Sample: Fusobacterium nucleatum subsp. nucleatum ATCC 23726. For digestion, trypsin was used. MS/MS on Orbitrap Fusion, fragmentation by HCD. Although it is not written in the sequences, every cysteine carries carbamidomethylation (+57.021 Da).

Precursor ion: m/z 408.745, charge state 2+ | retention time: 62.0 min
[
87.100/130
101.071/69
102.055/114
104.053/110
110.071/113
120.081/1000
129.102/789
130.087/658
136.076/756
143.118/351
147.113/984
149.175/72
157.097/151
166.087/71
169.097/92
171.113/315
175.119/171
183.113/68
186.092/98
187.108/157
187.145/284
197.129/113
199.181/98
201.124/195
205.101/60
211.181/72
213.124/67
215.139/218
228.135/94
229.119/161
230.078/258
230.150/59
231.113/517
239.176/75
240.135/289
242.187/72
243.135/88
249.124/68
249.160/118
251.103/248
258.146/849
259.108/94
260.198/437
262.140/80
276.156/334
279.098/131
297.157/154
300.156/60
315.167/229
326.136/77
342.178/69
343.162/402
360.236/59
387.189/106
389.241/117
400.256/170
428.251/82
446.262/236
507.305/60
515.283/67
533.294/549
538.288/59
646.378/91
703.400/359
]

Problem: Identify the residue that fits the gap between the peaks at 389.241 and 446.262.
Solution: The residue matching the gap of 57.021 is glycine (G), residue mass 57.021.

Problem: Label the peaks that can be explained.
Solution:
102.055	imm E
129.102	y1-H2O+
130.087	y1-NH3+
143.118	a2+
147.113	y1+
171.113	b2+
258.146	y2-H2O+
276.156	y2+
300.156	internal GLE
315.167	internal GISG
387.189	internal SGLE
389.241	y3+
400.256	a5+
428.251	b5+
446.262	y4+
515.283	y5-H2O+
533.294	y5+
646.378	y6+
703.400	y7+

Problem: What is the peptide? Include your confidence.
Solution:
  LGISGLEK: 99%